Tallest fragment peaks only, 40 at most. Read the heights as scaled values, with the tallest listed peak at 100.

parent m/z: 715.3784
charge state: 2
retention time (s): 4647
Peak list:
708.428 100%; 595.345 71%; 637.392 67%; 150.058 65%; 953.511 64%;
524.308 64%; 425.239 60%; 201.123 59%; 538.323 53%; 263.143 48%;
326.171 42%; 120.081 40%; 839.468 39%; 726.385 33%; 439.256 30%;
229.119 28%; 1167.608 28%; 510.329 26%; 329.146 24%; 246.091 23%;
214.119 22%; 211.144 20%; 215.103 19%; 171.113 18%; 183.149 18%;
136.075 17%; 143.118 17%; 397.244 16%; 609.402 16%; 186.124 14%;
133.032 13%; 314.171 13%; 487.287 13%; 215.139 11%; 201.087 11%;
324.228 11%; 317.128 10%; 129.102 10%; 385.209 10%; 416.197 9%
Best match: IPIDVVAMNVDLM
Estimated confidence: 99%
PTMs: none
Formula: C63H108N14O19S2
Intensity explained: 86%
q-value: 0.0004
Cleavage: one end was not made by the enzyme
Annotation: internal VA-CO = 143.118; y1 = 150.058; internal VA = 171.113; a2 = 183.149; internal NV-CO = 186.124; internal ID-CO = 201.123; b2 = 211.144; internal NV = 214.119; internal DV = 215.103; internal ID = 229.119; internal MN = 246.091; y2 = 263.143; internal DVV = 314.171; internal AMN = 317.128; b3 = 324.228; internal PID = 326.171; internal NVD = 329.146; internal DVVA = 385.209; internal VAMN = 416.197; internal PIDV = 425.239; b4 = 439.256; a5 = 510.329; internal PIDVV = 524.308; b5 = 538.323; internal PIDVVA = 595.345; b6 = 637.392; b7 = 708.428; b8 = 839.468; b9 = 953.511; b11 = 1167.608

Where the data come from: Protease used: trypsin. Instrument and fragmentation method: Orbitrap Exploris 480, HCD.